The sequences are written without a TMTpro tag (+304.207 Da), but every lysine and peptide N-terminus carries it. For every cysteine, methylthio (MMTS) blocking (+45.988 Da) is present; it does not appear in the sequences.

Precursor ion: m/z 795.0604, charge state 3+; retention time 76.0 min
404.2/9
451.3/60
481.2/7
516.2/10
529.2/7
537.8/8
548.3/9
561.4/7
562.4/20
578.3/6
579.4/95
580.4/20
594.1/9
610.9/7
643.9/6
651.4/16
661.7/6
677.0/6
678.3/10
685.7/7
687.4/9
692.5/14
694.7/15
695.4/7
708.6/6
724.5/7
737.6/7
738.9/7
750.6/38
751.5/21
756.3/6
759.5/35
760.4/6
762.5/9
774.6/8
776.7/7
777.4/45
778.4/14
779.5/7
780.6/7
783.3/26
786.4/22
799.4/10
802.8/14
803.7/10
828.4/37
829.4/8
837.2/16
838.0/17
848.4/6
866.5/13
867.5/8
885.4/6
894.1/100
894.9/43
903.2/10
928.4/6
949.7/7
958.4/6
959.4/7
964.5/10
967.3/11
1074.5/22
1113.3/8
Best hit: VFCVEEEDSESSLQK
Confidence: 99%
Modifications: only the fixed ones
Chemical formula: C89[13C]14H165N19[15N]4O36S2
Error: +0.6 ppm
Intensity explained: 51%
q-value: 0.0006
Organism: Homo sapiens
Measured neutral mass: 2382.159 Da
Fragment ions:
451.3  y(1)
579.4  y(2)
692.5  y(3)
866.5  y(5)
404.2  b(1)
799.4  b(4)
928.4  b(5)
594.1  b(7)²⁺
651.4  b(8)²⁺
694.7  b(9)²⁺
759.5  b(10)²⁺
802.8  b(11)²⁺
903.2  b(13)²⁺
967.3  b(14)²⁺
561.4  y(2)-H2O
562.4  y(2)-NH3
762.5  y(4)-NH3
750.6  b(10)-H2O²⁺
894.1  b(13)-H2O²⁺
580.4  y(2) iso1
867.5  y(5) iso1

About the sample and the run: Source organism: Homo sapiens. Experimental condition: strain: neuroblastoma cell line expressing inducible ALK-BirA*; material: cells; extract: streptavidin pull-down of biotinylated proteins. Enzyme used for proteolysis: trypsin. The spectra come from Orbitrap Fusion Lumos, and fragmentation was by CID. The fragment scans are low resolution (about ±0.5 m/z).